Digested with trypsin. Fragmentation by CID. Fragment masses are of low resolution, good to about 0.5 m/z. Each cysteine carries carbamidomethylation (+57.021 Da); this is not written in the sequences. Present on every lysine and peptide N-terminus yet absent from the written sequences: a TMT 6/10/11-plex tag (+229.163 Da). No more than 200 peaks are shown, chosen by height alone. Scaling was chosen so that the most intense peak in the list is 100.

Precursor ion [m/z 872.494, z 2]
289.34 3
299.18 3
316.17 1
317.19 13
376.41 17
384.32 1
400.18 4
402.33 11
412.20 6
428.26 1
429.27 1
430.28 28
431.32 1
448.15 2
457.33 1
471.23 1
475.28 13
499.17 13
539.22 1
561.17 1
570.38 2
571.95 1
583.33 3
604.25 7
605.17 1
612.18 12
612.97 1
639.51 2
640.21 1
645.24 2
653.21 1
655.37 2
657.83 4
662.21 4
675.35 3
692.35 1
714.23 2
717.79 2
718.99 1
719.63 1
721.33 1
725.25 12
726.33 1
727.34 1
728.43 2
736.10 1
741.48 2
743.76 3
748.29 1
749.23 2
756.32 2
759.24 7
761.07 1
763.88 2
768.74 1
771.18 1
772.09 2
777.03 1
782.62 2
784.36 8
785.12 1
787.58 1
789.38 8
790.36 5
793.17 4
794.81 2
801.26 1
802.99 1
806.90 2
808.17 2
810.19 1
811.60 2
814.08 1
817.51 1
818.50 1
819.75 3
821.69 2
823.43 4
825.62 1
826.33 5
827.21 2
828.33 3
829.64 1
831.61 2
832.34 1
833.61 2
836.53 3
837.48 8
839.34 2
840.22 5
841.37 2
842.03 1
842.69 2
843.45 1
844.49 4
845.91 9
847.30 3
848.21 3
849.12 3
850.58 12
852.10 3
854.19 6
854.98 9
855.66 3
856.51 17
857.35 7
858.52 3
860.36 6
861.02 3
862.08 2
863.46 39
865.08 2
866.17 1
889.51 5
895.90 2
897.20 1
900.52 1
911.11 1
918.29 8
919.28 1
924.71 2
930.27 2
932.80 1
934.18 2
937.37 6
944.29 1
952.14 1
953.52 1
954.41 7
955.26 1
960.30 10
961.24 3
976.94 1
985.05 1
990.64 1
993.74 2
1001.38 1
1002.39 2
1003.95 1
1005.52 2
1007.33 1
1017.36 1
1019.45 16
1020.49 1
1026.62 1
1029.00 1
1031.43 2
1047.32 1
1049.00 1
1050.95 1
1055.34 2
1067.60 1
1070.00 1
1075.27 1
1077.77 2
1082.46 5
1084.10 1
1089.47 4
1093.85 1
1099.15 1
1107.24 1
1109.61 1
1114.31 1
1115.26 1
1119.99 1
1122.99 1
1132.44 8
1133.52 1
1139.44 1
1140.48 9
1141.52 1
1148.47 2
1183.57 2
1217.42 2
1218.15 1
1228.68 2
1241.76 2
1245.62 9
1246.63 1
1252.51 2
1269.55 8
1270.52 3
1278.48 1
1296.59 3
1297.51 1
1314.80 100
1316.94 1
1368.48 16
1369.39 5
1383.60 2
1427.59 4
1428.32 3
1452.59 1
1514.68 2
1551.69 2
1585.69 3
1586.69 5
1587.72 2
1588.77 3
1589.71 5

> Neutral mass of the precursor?
1742.973 Da; that is (m/z − 1.00728) times 2.

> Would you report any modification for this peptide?
No.

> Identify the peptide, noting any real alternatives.
SIPQEAVQTLSSVR (high, 99%)

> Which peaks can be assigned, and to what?
317.19 -> b1 | 402.33 -> a2 | 412.20 -> b2-H2O | 430.28 -> b2 | 431.32 -> b2 iso1 | 448.15 -> y4 | 499.17 -> a3 | 657.83 -> y12²⁺ | 662.21 -> y6 | 784.36 -> b5 | 837.48 -> b6-H2O | 863.46 -> prec-H2O²⁺ | 889.51 -> y8 | 937.37 -> b7-NH3 | 954.41 -> b7 | 955.26 -> b7 iso1 | 960.30 -> y9 | 961.24 -> y9 iso1 | 1082.46 -> b8 | 1089.47 -> y10 | 1314.80 -> y12 | 1551.69 -> b13-H2O